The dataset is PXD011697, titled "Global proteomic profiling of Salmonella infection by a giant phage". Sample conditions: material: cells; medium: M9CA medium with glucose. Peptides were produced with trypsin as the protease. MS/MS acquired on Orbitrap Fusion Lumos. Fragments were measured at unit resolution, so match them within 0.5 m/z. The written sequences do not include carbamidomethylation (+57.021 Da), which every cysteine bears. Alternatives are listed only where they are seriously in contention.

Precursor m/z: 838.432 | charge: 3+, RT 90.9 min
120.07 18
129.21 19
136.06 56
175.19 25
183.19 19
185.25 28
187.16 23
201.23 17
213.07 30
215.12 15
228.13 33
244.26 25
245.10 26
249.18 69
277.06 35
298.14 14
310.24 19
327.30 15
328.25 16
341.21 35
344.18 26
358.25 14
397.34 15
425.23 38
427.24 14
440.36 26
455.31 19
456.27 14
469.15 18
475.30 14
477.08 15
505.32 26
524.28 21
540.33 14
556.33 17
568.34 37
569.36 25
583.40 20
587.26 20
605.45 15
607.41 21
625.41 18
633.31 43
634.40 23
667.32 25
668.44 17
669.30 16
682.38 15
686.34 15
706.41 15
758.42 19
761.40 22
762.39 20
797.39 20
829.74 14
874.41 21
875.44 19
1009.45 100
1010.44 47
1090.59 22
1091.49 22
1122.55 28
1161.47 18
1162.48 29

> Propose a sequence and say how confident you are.
IVQAGVVPMDTAAVASELQGTWNR, secure

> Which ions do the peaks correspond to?
y1+ at 175.19; a2+ at 185.25; b2+ at 213.07; b3+ at 341.21; b5+ at 469.15; y3+ at 475.30; b6+ at 568.34; y5+ at 633.31; y5+ iso1 at 634.40; b7+ at 667.32; y6+ at 761.40; y7+ at 874.41; y9+ at 1090.59; y10+ at 1161.47